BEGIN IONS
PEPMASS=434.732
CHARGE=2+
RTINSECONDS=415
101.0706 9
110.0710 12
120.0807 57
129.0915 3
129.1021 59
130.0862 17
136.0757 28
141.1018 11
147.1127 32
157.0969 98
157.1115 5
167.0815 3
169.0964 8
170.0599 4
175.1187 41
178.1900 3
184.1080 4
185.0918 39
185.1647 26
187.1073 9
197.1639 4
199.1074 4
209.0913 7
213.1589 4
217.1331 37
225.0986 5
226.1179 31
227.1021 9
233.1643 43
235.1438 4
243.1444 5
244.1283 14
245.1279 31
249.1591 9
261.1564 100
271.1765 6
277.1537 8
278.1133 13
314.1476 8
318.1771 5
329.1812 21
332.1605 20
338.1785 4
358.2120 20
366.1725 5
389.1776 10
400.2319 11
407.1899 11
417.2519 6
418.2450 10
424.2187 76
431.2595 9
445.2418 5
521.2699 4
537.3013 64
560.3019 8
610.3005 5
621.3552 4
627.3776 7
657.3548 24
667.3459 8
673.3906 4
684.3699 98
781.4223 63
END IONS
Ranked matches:
#1 SPFLYNK	very high, 99%
Modified residues: none | Elemental formula: C42H61N9O11 | Theoretical neutral mass: 867.4491 Da | Matched intensity: 71% | Neutral mass: 867.449 Da
Fragment matches:
147.1127 → y1
261.1564 → y2
424.2187 → y3
537.3013 → y4
684.3699 → y5
781.4223 → y6
185.0918 → b2
332.1605 → b3
445.2418 → b4
129.1021 → y1-H2O
130.0862 → y1-NH3
243.1444 → y2-H2O
244.1283 → y2-NH3
407.1899 → y3-NH3
667.3459 → y5-NH3
167.0815 → b2-H2O
314.1476 → b3-H2O
157.0969 → a2
417.2519 → a4
217.1331 → int PF-CO
245.1279 → int PF
249.1591 → int LY-CO
277.1537 → int LY
278.1133 → int YN
358.2120 → int PFL
120.0807 → Imm-F
136.0757 → Imm-Y

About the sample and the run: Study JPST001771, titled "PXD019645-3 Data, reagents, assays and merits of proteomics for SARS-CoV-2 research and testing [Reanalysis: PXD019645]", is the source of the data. Experimental condition: material: cells. Digestion enzyme: trypsin. For these measurements the instrument was Orbitrap Fusion Lumos.